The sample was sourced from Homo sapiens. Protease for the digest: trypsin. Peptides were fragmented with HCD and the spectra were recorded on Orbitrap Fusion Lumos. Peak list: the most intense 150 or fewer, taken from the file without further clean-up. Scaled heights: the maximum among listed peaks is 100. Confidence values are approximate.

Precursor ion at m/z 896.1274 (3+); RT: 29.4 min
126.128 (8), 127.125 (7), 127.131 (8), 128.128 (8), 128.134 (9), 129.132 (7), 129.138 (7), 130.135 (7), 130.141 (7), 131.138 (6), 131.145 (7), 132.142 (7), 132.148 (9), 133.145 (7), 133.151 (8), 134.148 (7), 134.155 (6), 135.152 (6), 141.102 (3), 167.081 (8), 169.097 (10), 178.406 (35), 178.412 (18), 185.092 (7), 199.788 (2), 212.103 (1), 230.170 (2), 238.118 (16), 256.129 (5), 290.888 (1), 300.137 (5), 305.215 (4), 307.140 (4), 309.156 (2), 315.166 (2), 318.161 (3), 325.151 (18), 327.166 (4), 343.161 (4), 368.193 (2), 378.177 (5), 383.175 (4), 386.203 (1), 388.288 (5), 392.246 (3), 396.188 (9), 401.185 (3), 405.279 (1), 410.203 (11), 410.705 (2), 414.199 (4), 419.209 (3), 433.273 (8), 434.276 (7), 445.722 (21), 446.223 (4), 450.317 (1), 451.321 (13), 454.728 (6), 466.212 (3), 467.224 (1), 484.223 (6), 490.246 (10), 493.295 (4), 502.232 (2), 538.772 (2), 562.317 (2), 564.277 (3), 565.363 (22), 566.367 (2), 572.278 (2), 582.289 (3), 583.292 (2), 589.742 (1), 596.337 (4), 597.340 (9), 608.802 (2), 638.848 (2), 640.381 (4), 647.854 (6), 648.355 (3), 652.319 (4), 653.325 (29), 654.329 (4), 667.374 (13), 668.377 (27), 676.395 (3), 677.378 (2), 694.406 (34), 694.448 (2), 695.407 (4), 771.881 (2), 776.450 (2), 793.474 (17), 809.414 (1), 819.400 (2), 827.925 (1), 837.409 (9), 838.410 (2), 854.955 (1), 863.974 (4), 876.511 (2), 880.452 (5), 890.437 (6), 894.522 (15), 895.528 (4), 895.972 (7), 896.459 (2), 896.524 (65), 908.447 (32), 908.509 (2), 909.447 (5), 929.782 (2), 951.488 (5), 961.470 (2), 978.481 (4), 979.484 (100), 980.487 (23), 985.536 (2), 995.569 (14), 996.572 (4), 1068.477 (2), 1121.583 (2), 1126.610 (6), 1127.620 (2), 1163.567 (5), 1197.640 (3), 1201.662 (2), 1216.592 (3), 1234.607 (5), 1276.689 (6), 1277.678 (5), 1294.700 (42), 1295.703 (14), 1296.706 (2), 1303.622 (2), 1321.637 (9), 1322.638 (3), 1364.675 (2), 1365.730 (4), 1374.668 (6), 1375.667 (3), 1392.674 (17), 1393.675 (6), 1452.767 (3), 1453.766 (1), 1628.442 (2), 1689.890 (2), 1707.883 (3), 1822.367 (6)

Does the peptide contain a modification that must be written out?
Yes - a TMTpro tag on the N-terminus, carbamidomethylation on C3 and a TMTpro tag on K21.

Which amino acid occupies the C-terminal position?
Lysine (K)

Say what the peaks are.
y1 +K(tmtpro)	451.321
y2 +N	565.363
y3 +E	694.406
y4 +V	793.474
y5 +T	894.522
y6 +T	995.569
y7 +M	1126.610
y8 +A	1197.640
y9 +P	1294.700
y9++	647.854
y10 +A	1365.730
y11 +S	1452.767
y14 +PSA	1707.883
b1 +(tmtpro)-S	392.246
b2 +T	493.295
b3 +C(cam)	653.325
b5 +PS	837.409
b6 +A	908.447
b7 +A	979.484
b9 +PS	1163.567
b10 +A	1234.607
b11 +S	1321.637
b12 +A	1392.674
y3-H2O	676.395
y3-NH3	677.378
y4-NH3	776.450
y5-H2O	876.511
y9-H2O	1276.689
y9-H2O++	638.848
y14-H2O	1689.890
b5-H2O	819.400
b7-H2O	961.470
b10-H2O	1216.592
b11-H2O	1303.622
b12-H2O	1374.668
a5	809.414
a6	880.452
a7	951.488
a12	1364.675
int AP-CO	141.102
int PS-H2O	167.081
int AP	169.097
int PS	185.092
int PSA-H2O	238.118
int PSA	256.129
int PAM	300.137
int VEN-H2O	325.151
int PSAA	327.166
int VEN	343.161
int PAMT	401.185
int PSASA	414.199
int PAMTT	502.232
cleaved tag	305.215
reporter	126.128
reporter	127.125
reporter	127.131
reporter	128.128
reporter	128.134
reporter	129.132
reporter	129.138
reporter	130.135
reporter	130.141
reporter	131.138
reporter	131.145
reporter	132.142
reporter	132.148
reporter	133.145
reporter	133.151
reporter	134.148
reporter	134.155
reporter	135.152
y2 isotope	566.367
y9++ isotope	648.355
b3 isotope	654.329
y3 isotope	695.407
b5 isotope	838.410
y5 isotope	895.528
b6 isotope	909.447
b7 isotope	980.487
y6 isotope	996.572
y7 isotope	1127.620
y9 isotope	1295.703
y9 2nd isotope	1296.706
b11 isotope	1322.638
b12-H2O isotope	1375.667
b12 isotope	1393.675
y11 isotope	1453.766

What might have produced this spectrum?
(tmtpro)-STC(cam)PSAAPSASAPAMTTVENK(tmtpro)
Reliability: 99%

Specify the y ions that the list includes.
y1, y2, y3, y4, y5, y6, y7, y8, y9, y10, y11 and y14.

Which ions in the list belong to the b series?
b1, b2, b3, b5, b6, b7, b9, b10, b11 and b12.